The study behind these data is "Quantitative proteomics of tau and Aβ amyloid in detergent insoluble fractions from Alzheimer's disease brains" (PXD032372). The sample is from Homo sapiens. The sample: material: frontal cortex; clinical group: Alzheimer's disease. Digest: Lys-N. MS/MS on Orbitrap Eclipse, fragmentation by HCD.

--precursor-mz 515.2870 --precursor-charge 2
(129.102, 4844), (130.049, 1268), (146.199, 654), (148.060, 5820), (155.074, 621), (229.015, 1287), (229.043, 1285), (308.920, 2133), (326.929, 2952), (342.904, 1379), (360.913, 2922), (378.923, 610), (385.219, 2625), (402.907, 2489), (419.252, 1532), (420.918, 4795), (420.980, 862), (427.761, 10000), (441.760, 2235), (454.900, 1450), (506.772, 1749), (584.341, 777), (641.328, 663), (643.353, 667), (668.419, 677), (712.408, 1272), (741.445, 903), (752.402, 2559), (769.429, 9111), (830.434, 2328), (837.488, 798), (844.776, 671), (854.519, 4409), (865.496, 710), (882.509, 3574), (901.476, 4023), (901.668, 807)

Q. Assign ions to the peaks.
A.
148.060	y1
830.434	y8
901.476	y9
712.408	b7
769.429	b8
385.219	b8^2+
882.509	b9
441.760	b9^2+
130.049	y1-H2O
752.402	b8-NH3
854.519	a9
506.772	precursor-NH3^2+

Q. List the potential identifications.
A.
#1 KALRDAGGIE 0.98

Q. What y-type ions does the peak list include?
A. y1, y8 and y9.